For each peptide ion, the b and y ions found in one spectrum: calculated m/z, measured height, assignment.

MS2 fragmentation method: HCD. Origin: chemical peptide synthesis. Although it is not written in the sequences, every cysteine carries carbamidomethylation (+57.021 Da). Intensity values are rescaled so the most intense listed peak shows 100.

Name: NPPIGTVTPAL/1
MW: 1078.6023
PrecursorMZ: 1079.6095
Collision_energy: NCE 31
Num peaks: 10
212.103 17 b2
300.192 33 y3
309.156 30 b3
401.239 25 y4
422.240 22 b4
479.261 13 b5
580.309 10 b6
679.377 32 b7
780.425 65 b8
965.567 100 y10

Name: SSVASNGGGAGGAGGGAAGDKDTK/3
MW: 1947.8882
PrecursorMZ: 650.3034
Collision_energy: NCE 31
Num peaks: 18
175.071 7 b2
248.160 29 y2
274.140 27 b3
345.177 13 b4
432.209 8 b5
581.278 15 y14^2+
645.308 14 y16^2+
663.331 10 y6
673.818 23 y17^2+
702.329 50 y18^2+
734.368 9 y7
759.351 42 y19^2+
793.861 9 b21^2+
802.867 97 y20^2+
838.385 100 y21^2+
887.919 8 y22^2+
976.469 21 y11
1161.549 9 y14

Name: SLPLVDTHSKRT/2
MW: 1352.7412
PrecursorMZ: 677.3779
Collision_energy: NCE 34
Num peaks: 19
120.066 2 y1
201.123 8 b2
276.167 2 y2
298.176 7 b3
365.204 4 y6^2+
404.262 2 y3
411.260 2 b4
422.717 3 y7^2+
472.251 13 y8^2+
491.294 7 y4
528.793 13 y9^2+
577.320 100 y10^2+
628.353 9 y5
633.862 2 y11^2+
729.400 22 y6
844.427 30 y7
943.496 27 y8
1056.580 11 y9
1153.632 27 y10

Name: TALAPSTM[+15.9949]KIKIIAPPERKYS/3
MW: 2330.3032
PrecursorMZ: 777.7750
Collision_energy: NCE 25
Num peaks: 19
173.092 49 b2
269.113 5 y2
286.176 99 b3
357.213 47 b4
438.732 24 y7^2+
474.251 6 y8^2+
553.309 4 y4
636.373 10 b12^2+
682.352 4 y5
728.434 12 b14^2+
779.405 9 y6
876.457 82 y7
939.529 7 y16^2+
947.495 26 y8
988.056 100 y17^2+
1023.574 24 y18^2+
1060.579 19 y9
1080.116 14 y19^2+
1173.663 6 y10

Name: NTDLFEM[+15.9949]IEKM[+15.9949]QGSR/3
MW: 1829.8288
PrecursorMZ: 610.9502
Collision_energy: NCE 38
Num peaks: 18
175.119 55 y1
216.098 100 b2
262.151 12 y2
319.172 52 y3
331.125 22 b3
361.684 12 y6^2+
426.206 13 y7^2+
447.231 69 y4
482.748 15 y8^2+
556.265 24 y9^2+
594.266 50 y5
619.292 4 b10^2+
620.787 19 y10^2+
694.321 24 y11^2+
722.361 50 y6
851.404 61 y7
964.488 36 y8
1111.523 6 y9

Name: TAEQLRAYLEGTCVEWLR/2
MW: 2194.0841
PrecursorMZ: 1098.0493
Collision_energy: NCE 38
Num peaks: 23
173.092 32 b2
175.119 100 y1
288.203 9 y2
302.135 23 b3
430.193 26 b4
474.282 60 y3
603.325 7 y4
699.378 23 b6
826.914 6 y13^2+
862.424 7 y6
933.479 8 b8
947.486 41 y15^2+
963.472 5 y7
1020.493 74 y8
1046.563 19 b9
1149.536 28 y9
1175.605 32 b10
1262.620 38 y10
1333.675 8 b12
1425.683 24 y11
1493.705 6 b13
1496.720 32 y12
1721.816 8 b15

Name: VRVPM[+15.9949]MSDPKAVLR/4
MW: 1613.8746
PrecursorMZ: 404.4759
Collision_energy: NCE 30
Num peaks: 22
175.119 23 y1
226.653 8 b4^2+
256.177 19 b2
288.203 7 y2
293.705 9 y5^2+
300.170 14 b5^2+
342.232 100 y6^2+
355.245 48 b3
387.271 9 y3
399.745 2 y7^2+
409.207 2 b7^2+
443.261 5 y8^2+
452.298 2 b4
458.309 85 y4
505.943 3 y13^3+
508.781 8 y9^2+
582.299 2 y10^2+
586.404 43 y5
599.333 29 b5
683.456 11 y6
730.374 3 b6
885.515 3 y8

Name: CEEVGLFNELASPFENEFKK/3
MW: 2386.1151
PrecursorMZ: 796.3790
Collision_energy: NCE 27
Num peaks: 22
147.113 12 y1
290.081 57 b2
419.123 74 b3
422.276 8 y3
518.192 23 b4
519.766 20 y8^2+
563.282 17 y9^2+
598.801 7 y10^2+
665.362 9 y5
688.297 14 b6
776.886 12 y13^2+
835.365 8 b7
850.420 28 y14^2+
906.962 15 y15^2+
935.473 100 y16^2+
985.007 39 y17^2+
1038.526 54 y8
1049.528 47 y18^2+
1078.451 26 b9
1125.557 44 y9
1196.595 38 y10
1309.679 13 y11

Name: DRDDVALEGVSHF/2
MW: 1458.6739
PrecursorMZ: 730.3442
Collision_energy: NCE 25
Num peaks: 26
166.086 6 y1
272.135 5 b2
303.145 67 y2
387.162 6 b3
390.177 64 y3
486.225 8 b9^2+
489.246 3 y4
502.189 22 b4
535.759 5 b10^2+
546.267 30 y5
579.275 10 b11^2+
601.258 8 b5
647.805 100 b12^2+
672.295 11 b6
672.831 74 y12^2+
675.310 17 y6
785.379 22 b7
788.394 9 y7
859.431 10 y8
914.421 35 b8
958.499 13 y9
971.443 14 b9
1070.511 60 b10
1073.526 4 y10
1157.543 57 b11
1188.553 5 y11

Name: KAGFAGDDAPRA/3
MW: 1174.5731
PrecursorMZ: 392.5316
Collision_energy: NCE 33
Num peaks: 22
172.108 8 y3^2+
200.139 3 b2
207.627 1 y4^2+
238.137 1 b5^2+
246.156 5 y2
257.161 4 b3
265.140 1 y5^2+
266.648 1 b6^2+
322.654 1 y6^2+
324.161 1 b7^2+
343.209 100 y3
404.229 28 b4
414.246 46 y4
475.266 13 b5
529.273 27 y5
532.288 9 b6
644.300 6 y6
647.315 8 b7
701.321 6 y7
762.342 12 b8
772.358 1 y8
833.379 1 b9

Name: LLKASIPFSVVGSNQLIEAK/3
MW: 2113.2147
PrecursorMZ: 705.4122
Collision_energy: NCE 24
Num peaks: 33
147.113 11 y1
218.150 18 y2
227.175 5 b2
347.193 30 y3
362.242 7 b7^2+
426.307 2 b4
435.776 2 b8^2+
460.277 13 y4
479.292 15 b9^2+
480.261 2 y9^2+
513.340 6 b5
528.826 9 b10^2+
529.796 27 y10^2+
573.361 8 y5
578.360 5 b11^2+
579.330 4 y11^2+
626.424 28 b6
701.419 4 y6
744.906 8 y14^2+
771.438 6 b15^2+
815.462 9 y7
827.980 3 b16^2+
870.545 5 b8
884.522 3 b17^2+
902.494 26 y8
944.531 2 y18^2+
957.577 15 b9
959.516 100 y9
1056.645 23 b10
1058.584 37 y10
1155.714 3 b11
1157.652 4 y11
1244.684 3 y12

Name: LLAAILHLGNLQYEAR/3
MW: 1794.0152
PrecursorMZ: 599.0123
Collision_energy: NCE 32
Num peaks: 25
175.119 18 y1
227.175 80 b2
246.156 16 y2
298.213 17 b3
369.250 17 b4
375.199 12 y3
482.334 4 b5
538.262 31 y4
600.810 59 y10^2+
657.352 34 y11^2+
666.321 16 y5
713.894 15 y12^2+
732.477 5 b7
749.412 30 y13^2+
775.440 4 b14^2+
779.405 11 y6
784.931 100 y14^2+
841.473 23 y15^2+
893.448 11 y7
902.582 3 b9
950.469 89 y8
1016.625 5 b10
1063.553 70 y9
1200.612 42 y10
1313.696 9 y11